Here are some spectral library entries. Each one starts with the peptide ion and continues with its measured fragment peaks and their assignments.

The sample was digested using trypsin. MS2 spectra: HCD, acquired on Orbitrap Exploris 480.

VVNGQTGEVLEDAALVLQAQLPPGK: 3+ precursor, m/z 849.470
101.071;22 immonium Q,
147.114;31 y1,
171.150;39 a2,
185.165;21 VL-28 internal,
199.145;37 b2,
200.104;18 QA internal,
204.135;26 y2,
213.160;28 VL internal,
242.151;45 LQ internal,
245.079;23 ED internal,
270.147;65,
301.189;131 y3,
313.188;46 b3,
328.164;36 QAQ internal,
358.163;34 LED internal,
380.232;44 y4-18,
398.242;1000 y4,
441.249;42 LQAQ internal,
498.272;30 b5,
499.270;42,
500.257;21,
511.327;68 y5,
563.792;23,
564.293;31,
599.314;47 b6,
612.303;29,
612.797;33,
621.303;76,
639.397;27,
643.303;20,
648.317;25,
653.406;23 y13^2,
656.826;151,
683.335;17,
683.833;18,
692.345;147,
710.423;103 y7,
712.397;21,
748.888;56,
749.385;65,
768.359;28 b8-17,
785.382;50 b8,
798.423;44,
798.921;47,
821.459;34 y8-17,
838.483;113 y8,
866.437;17 b9-18,
867.422;29 b9-17,
884.452;81 b9,
886.433;21,
951.568;176 y9,
980.511;21 b10-17,
997.532;57 b10,
999.523;19,
1050.635;88 y10,
1126.583;17 b11,
1163.731;36 y11,
1164.710;23,
1241.604;34 b12,
1312.660;25 b13,
1366.671;23 b14-17,
1383.687;64 b14,
1496.755;20 b15,
1497.758;22 b15 isotope
Probability: 0.99

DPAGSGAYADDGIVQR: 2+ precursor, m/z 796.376
110.072;310,
129.103;863,
143.119;212,
143.793;228,
147.113;288,
169.659;174,
175.120;409 y1,
185.093;349 a2,
187.147;258,
213.088;500 b2,
267.205;176,
279.310;183,
284.126;443 b3,
345.844;210,
556.232;355 b7,
572.356;263 y5,
586.263;246,
600.299;536,
623.277;214,
687.372;194 y6,
697.355;254,
741.346;204,
755.817;254,
756.322;394,
768.424;595,
781.367;405,
787.387;296,
790.352;404 b9,
802.386;362,
873.439;364 y8,
1019.495;237 y9-17,
1036.506;763 y9,
1164.550;535 y11,
1215.660;236,
1252.592;364,
1308.626;1000 y13,
1309.604;381,
1379.670;401 y14
Probability: 0.99

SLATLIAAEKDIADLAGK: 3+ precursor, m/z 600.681
129.103;80 y1-18,
130.087;12 y1-17,
145.098;14 AT-28 internal,
147.114;34 y1,
157.134;14 LA-28 internal,
173.092;35 AT internal,
173.129;1000 a2,
185.129;21 LA internal,
186.126;21 y2-18,
187.145;25 TL-28 internal,
199.181;29 LI-28 internal,
201.101;13,
201.124;367 b2,
204.135;111 y2,
215.139;51 TL internal,
227.177;24 LI internal,
240.136;13,
268.167;151 LAT-18 internal,
272.162;56 b3,
275.174;70 y3,
286.177;46 LAT internal,
328.227;16 TLI internal,
339.204;12,
355.198;23 b4-18,
357.214;22 KDI internal,
371.268;20,
381.253;21,
388.258;68 y4,
399.265;46 LATL internal,
465.769;26 y9^2,
468.281;12 b5-18,
470.298;23,
503.285;39 y5,
527.971;14,
528.297;23,
530.290;14 y10^2,
565.807;41 y11^2,
574.320;57 y6,
592.323;12 y12-18^2,
595.006;19 prec-17^3,
628.331;23,
657.870;137 y13^2,
687.408;38 y7,
714.410;110 y14^2,
727.407;13,
764.937;169 y15^2,
780.441;22,
791.450;83 y16-18^2,
800.456;398 y16^2,
800.653;13,
802.434;81 y8,
814.398;17,
856.448;13,
913.486;20,
927.480;40,
930.527;75 y9,
998.523;19,
1040.566;15,
1059.568;68 y10,
1130.611;89 y11,
1201.651;159 y12,
1212.647;38,
1314.732;35 y13,
1396.776;12
Probability: 0.99